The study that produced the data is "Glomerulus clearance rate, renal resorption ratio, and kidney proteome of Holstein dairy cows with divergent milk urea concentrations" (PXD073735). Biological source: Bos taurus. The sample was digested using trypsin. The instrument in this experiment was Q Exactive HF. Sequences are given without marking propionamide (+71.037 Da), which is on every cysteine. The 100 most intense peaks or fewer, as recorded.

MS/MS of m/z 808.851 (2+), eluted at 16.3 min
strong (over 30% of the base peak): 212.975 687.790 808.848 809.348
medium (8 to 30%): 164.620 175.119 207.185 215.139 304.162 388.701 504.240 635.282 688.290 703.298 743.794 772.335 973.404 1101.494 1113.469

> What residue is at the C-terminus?
Residue: arginine (R).

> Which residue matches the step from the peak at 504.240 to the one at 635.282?
The peaks are 131.042 apart, matching methionine (M) with residue mass 131.040.

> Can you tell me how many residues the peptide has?
Residues: 14.

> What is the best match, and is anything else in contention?
LEGSEQNSHMAEER
ID confidence: very high, 99%

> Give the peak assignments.
175.119 = y1, 215.139 = a2, 304.162 = y2, 504.240 = y4, 635.282 = y5, 687.790 = y12^2+, 688.290 = y12^2+ M+1, 743.794 = y13-NH3^2+, 772.335 = y6, 808.848 = p^2+, 809.348 = p^2+ M+1, 973.404 = y8, 1101.494 = y9, 1113.469 = b10

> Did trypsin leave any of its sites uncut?
None present.

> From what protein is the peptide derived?
Na(+)/H(+) exchange regulatory cofactor NHE-RF3 (PDZK1, Q3T0X8), residues 488 to 501.

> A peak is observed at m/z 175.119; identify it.
You are looking at y1 at m/z 175.119, which corresponds to the last residue (R), charge 1+.